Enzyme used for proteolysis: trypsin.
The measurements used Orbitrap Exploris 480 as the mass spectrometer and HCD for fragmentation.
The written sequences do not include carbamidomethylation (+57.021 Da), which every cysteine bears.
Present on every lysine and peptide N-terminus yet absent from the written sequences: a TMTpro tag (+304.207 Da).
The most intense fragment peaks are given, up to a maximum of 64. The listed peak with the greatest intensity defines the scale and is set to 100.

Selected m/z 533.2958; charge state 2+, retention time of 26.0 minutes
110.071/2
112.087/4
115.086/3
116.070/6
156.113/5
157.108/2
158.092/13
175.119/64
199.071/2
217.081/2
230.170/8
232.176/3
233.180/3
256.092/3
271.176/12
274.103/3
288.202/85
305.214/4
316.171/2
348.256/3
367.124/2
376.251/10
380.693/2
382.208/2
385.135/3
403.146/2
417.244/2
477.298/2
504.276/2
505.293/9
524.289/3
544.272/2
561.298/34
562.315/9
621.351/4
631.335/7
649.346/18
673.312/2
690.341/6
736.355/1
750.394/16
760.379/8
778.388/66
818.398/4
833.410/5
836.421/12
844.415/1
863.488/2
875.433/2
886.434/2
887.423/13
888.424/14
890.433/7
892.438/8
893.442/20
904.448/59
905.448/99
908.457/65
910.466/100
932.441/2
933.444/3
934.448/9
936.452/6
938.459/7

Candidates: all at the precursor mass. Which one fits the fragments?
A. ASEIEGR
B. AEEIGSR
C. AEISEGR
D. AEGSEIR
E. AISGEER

Pick D, AEGSEIR. The b and y ions that match come to 3 for A, 5 for B, 5 for C, 11 for D and 3 for E.

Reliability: 99%
Marked peaks:
- 112.087: imm(R-NH3)
- 157.108: y1-H2O
- 158.092: y1-NH3
- 175.119: y1
- 199.071: int. SE-H2O
- 217.081: int. SE
- 256.092: int. EGS-H2O
- 271.176: y2-NH3
- 274.103: int. EGS
- 288.202: y2
- 305.214: whole tag
- 348.256: a1
- 376.251: b1
- 403.146: int. EGSE
- 417.244: y3
- 477.298: a2
- 504.276: y4
- 505.293: b2
- 524.289: prec-H2O^2
- 544.272: y5-NH3
- 561.298: y5
- 562.315: b3
- 621.351: a4
- 631.335: b4-H2O
- 649.346: b4
- 673.312: y6-NH3
- 690.341: y6
- 750.394: a5
- 760.379: b5-H2O
- 778.388: b5